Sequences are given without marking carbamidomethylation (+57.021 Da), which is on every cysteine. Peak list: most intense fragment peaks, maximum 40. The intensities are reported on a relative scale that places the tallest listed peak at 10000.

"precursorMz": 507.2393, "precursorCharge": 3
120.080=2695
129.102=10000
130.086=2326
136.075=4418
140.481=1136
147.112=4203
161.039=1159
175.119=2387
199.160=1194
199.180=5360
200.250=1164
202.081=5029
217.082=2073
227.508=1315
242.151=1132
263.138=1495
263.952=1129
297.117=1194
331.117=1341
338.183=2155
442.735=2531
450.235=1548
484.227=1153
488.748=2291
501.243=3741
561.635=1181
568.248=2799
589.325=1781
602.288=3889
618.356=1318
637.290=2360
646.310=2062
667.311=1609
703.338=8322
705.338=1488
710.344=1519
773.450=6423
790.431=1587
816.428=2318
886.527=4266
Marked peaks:
703.338,y5
202.081,b2
136.075,immonium Y
602.288,y4
501.243,y3
175.119,y1
816.428,y6
338.183,y2
450.235,y7-H2O++
484.227,y3-NH3
Ranked matches:
1. SNEANSTLTTYYR (very strong, 99%)
Calculated monoisotopic mass: 1518.6951 Da; Matched intensity: 33%; Bonds covered: 7 of 12; Precursor neutral mass: 1518.696 Da; Order not fixed by the main ion series: S1-N2, E3-T7

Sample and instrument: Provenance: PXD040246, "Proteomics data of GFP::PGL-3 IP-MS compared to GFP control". Sampled organism(s): Caenorhabditis elegans. Recorded for this sample: material: embryos; treatment: heat stress (26 °C); extract: GFP-Trap immunoprecipitation. The proteins were cleaved with trypsin. MS instrument: Orbitrap Exploris 480 | fragmentation: HCD.